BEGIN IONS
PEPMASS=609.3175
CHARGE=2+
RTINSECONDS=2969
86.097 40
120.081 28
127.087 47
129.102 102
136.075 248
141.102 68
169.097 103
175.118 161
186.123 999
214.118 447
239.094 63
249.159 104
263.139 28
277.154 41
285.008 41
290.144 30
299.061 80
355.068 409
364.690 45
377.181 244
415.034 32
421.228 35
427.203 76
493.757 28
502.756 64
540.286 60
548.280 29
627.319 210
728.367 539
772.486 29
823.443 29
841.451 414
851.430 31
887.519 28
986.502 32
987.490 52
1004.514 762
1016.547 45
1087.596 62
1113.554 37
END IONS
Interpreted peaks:
ion	m/z
y1 +R	175.118
y2 +D	290.144
y3 +H	427.203
y4 +L	540.286
y5 +S	627.319
y6 +T	728.367
y6^2+	364.690
y7 +L	841.451
y7^2+	421.228
y8 +Y	1004.514
y8^2+	502.756
b2 +NV	214.118
b3 +Y	377.181
y7-18	823.443
y8-18	986.502
y8-17	987.490
y8-18^2+	493.757
a2	186.123
int. YL-28	249.159
int. VY	263.139
int. YL	277.154
imm(L/I)	86.097
imm(Y)	136.075
Candidates: {"NVYLTSLHDR": "99%"}
Mods: none; Molecular formula: C53H84N16O17; Calculated monoisotopic mass: 1216.6200 Da; Precursor error: +0.3 ppm; Matched intensity: 79%; From protein: Malate dehydrogenase (BATR1942_12745, A0ABM5M063); Location: 75-84; Precursor neutral mass: 1216.620 Da; Residues the ladder does not order: N1-V2

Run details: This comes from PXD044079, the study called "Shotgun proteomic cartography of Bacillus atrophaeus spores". The biological source of the sample is Bacillus atrophaeus ATCC 9372. Sample details: strain: ATCC 9372; material: spores; extract: SDS-PAGE single band, trypsin digest. Protein cleavage by trypsin. Mass spectrometer: Q Exactive HF.